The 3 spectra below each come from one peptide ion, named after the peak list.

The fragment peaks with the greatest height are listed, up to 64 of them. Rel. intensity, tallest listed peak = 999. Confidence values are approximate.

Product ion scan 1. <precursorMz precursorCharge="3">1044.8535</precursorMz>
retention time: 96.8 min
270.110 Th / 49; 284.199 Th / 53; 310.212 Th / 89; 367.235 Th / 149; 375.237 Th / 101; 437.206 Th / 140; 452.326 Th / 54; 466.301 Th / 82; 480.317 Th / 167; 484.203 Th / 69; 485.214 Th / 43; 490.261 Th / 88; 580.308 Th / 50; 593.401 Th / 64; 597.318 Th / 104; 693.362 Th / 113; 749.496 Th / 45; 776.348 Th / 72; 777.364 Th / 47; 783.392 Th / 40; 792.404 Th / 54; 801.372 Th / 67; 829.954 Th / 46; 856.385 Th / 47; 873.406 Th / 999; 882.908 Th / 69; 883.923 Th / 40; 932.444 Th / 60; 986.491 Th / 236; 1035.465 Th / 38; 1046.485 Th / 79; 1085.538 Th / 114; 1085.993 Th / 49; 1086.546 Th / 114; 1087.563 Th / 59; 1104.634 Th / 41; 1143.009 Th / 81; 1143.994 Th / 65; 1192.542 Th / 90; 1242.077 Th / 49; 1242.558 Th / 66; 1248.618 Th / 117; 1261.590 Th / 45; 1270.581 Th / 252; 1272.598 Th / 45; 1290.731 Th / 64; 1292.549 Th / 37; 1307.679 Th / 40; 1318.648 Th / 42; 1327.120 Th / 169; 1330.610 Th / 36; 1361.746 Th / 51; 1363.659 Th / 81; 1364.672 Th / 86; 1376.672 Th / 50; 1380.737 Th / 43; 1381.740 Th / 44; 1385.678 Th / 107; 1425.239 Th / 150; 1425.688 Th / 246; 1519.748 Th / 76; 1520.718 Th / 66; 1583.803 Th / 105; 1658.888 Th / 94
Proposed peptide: LGIPVIGVVDTNSNPDGVDYVIPGNDDSIR and a sodium ion in place of a proton (+21.982 Da), position not fixed by the fragments (highly likely)
Peak identities: 270.110 (internal PDG) | 284.199 (b3) | 310.212 (internal IPV) | 367.235 (internal GIPV) | 375.237 (y3) | 437.206 (y8 2+) | 452.326 (a5) | 466.301 (internal PVIGV) | 480.317 (b5) | 484.203 (internal PDGVD) | 490.261 (y4) | 593.401 (b6) | 749.496 (b8) | 776.348 (y7) | 856.385 (y8-NH3) | 873.406 (y8) | 986.491 (y9) | 1085.538 (y10) | 1086.546 (y10 M+1) | 1143.009 (y21 2+) | 1192.542 (y22 2+) | 1242.077 (y23 2+) | 1248.618 (y11) | 1261.590 (y24-H2O 2+) | 1270.581 (y24 2+) | 1327.120 (y25 2+) | 1363.659 (y12) | 1364.672 (y12 M+1) | 1376.672 (y26 2+) | 1519.748 (y14)

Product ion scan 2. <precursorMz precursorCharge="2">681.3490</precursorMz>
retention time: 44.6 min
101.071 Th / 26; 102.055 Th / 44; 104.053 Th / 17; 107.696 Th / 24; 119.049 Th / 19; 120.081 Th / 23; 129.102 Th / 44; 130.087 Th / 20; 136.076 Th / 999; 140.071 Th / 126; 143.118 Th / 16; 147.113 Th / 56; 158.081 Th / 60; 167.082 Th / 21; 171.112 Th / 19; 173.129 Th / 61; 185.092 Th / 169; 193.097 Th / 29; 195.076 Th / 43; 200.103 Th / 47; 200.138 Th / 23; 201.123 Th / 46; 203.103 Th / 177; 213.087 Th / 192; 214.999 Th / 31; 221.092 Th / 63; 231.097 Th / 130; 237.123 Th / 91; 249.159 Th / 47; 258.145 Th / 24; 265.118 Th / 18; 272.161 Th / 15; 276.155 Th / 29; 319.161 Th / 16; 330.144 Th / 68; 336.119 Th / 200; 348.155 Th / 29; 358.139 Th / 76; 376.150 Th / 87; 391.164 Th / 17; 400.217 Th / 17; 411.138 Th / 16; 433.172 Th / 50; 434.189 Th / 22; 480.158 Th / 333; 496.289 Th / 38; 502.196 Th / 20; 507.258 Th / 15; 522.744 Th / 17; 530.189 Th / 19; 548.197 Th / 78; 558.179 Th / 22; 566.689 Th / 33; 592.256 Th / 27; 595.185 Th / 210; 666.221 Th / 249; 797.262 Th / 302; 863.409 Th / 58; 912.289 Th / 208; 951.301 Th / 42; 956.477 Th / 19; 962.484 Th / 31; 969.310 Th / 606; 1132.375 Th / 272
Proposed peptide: SIAQVGTISAN[+0.9840]GDK (highly likely)
Elemental formula: C56H96N16O23
Mass error: +0.0 ppm
Matched intensity: 7%
Peak identities: 101.071 (Q immonium) | 129.102 (y1-H2O) | 130.087 (y1-NH3) | 147.113 (y1) | 173.129 (a2) | 201.123 (b2) | 272.161 (b3) | 319.161 (y3) | 400.217 (b4) | 434.189 (y4) | 592.256 (y6) | 863.409 (y9) | 962.484 (y10)

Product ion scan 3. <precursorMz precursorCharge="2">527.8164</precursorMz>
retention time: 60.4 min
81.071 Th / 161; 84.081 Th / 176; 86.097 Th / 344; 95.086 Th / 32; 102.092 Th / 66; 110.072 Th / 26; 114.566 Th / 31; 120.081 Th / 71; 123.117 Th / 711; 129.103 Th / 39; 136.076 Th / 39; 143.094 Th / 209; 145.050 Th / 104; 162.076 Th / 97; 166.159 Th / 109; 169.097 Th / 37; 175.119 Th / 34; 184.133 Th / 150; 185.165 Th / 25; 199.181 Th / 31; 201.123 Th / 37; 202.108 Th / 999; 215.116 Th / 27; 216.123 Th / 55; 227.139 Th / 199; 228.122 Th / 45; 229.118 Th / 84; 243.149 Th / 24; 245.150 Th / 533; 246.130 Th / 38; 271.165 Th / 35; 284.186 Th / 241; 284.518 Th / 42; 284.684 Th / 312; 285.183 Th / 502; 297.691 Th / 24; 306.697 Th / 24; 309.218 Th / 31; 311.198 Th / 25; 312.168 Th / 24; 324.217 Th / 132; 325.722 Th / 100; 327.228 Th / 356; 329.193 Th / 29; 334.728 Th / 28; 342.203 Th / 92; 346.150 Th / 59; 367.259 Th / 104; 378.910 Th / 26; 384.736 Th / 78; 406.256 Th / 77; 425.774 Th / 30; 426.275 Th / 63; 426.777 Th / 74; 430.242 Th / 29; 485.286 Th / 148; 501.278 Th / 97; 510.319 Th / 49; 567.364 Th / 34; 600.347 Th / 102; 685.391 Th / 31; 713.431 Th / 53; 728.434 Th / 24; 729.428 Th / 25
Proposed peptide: LDILVATPGR (highly likely)
Elemental formula: C47H83N13O14
Mass error: +0.0 ppm
Matched intensity: 12%
Protein match: RNA helicase (Esi_0013_0100, D8LE98)
Residues: 386-395
Peak identities: 86.097 (L/I immonium) | 175.119 (y1) | 201.123 (a2) | 215.116 (y2-NH3) | 229.118 (b2) | 312.168 (y3-NH3) | 329.193 (y3) | 342.203 (b3) | 430.242 (y4) | 501.278 (y5) | 600.347 (y6) | 713.431 (y7)

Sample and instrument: Peptides were produced with trypsin as the protease. Fragment spectra were generated by HCD and measured on Q Exactive HF-X.